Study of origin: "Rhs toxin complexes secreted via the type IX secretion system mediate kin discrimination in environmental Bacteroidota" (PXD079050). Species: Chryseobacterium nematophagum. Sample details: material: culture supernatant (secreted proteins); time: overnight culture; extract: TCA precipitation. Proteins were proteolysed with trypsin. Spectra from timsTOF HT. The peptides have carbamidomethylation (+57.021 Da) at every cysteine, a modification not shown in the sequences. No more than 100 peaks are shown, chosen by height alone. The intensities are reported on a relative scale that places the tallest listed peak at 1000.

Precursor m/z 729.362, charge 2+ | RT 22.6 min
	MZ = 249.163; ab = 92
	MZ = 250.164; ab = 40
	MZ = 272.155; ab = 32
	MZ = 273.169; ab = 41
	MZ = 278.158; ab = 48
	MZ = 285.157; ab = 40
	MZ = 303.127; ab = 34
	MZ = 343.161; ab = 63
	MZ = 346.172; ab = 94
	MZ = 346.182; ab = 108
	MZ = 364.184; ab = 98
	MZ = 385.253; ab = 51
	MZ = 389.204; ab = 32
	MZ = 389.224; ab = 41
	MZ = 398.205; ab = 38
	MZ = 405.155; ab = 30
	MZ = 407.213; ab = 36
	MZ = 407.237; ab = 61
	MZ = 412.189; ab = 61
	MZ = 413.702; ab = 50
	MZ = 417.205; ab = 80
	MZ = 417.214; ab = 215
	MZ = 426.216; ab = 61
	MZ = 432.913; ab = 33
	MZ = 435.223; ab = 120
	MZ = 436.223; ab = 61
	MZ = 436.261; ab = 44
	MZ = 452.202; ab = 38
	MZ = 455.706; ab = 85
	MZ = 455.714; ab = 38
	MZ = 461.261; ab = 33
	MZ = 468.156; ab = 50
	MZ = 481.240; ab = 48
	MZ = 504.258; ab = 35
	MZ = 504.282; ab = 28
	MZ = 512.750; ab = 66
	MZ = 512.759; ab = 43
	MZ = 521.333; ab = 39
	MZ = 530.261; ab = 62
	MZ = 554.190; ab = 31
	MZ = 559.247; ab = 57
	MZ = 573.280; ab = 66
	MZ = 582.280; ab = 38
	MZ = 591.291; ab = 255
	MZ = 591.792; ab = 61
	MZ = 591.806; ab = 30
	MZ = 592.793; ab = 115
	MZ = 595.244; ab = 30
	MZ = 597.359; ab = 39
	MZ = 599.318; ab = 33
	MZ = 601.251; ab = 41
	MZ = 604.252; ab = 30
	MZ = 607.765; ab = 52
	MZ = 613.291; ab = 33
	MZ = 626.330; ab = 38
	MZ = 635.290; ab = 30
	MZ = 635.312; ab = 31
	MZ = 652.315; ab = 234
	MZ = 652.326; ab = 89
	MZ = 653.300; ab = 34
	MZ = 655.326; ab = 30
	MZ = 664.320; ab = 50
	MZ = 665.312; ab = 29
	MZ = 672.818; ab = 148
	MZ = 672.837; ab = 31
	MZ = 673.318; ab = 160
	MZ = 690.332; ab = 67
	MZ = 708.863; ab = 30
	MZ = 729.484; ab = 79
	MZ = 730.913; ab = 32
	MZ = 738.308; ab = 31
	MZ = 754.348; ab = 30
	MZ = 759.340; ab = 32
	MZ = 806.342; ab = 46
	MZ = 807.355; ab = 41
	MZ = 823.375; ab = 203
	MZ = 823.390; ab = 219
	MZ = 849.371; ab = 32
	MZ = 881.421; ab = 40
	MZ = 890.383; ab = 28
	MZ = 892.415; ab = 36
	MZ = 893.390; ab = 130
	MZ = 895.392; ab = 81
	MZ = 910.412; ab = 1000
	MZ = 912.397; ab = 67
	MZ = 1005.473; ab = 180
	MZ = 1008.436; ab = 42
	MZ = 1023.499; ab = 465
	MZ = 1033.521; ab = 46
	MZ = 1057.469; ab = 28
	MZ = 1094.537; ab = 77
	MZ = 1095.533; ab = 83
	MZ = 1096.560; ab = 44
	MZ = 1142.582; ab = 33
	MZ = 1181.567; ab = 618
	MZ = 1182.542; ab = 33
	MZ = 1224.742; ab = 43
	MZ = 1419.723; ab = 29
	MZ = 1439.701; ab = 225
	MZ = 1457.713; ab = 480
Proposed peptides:
* LYSAISGNPEHNR - 99%
Modifications: none; Explained intensity: 59%; Backbone bonds with an ion: 8 of 12; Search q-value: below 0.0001; Source protein: V-type ATPase 116kDa subunit family protein (D1631_09170, A0A3M7LCD5); Taxon: Chryseobacterium nematophagum; Neutral mass: 1456.709 Da; Residues the ladder does not order: G7-N8, P9-E10, H11-R13
Explained peaks:
a2: 249.163
b3-H2O: 346.172
b3: 364.184
y7++: 412.189
b4-H2O: 417.214
y3: 426.216
b4: 435.223
b4 iso1: 436.223
y8++: 455.706
y11-H2O++: 582.280
y11++: 591.291
y11++ iso1: 591.792
y5-NH3: 635.290
y5: 652.315
y12++: 672.818
y12++ iso1: 673.318
y7-NH3: 806.342
y7: 823.375
y8-H2O: 892.415
y8-NH3: 893.390
y8: 910.412
y9-H2O: 1005.473
y9: 1023.499
y10: 1094.537
y10 iso1: 1095.533
y11: 1181.567
prec: 1457.713